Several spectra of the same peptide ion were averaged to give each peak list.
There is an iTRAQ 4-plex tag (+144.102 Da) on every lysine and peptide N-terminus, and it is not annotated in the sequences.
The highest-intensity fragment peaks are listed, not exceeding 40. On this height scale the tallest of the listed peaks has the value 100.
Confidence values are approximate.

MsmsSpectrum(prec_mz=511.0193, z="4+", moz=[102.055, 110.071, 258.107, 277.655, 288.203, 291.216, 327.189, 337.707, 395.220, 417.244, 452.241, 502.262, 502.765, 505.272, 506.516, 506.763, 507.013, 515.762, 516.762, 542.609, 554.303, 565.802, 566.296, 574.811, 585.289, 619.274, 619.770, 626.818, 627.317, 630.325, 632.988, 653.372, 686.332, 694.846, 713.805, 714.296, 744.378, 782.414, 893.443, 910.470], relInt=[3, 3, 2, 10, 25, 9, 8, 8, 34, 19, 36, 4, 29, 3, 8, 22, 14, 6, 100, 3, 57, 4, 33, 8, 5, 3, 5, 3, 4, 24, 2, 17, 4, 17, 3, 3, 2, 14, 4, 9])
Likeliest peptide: KQEDNEVQEVHEIR
Est. probability: 0.99
Competing matches: none
PTMs: only the fixed ones
Formula: C80[13C]6H141N25[15N]2O30
Bond coverage: 10 of 13
Labelled peaks: 516.762 b6²⁺, 554.303 y4, 452.241 b5²⁺, 395.220 b4²⁺, 566.296 b7²⁺, 288.203 y2, 630.325 b8²⁺, 506.763 precursor-NH3⁴⁺, 417.244 y3, 653.372 y5, 694.846 b9²⁺, 507.013 precursor-NH3⁴⁺ isotope, 782.414 y6, 277.655 y4²⁺, 910.470 y7, 337.707 b3²⁺, 506.516 precursor-H2O⁴⁺, 327.189 y5²⁺, 585.289 b12³⁺, 627.317 y10²⁺ isotope, 893.443 y7-NH3, 686.332 b9-NH3²⁺, 505.272 y8²⁺, 626.818 y10²⁺, 110.071 immonium H, 102.055 immonium E, 744.378 b10²⁺, 258.107 int(QE)

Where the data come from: Sample origin: Plasmodium falciparum. The method of fragmentation was HCD.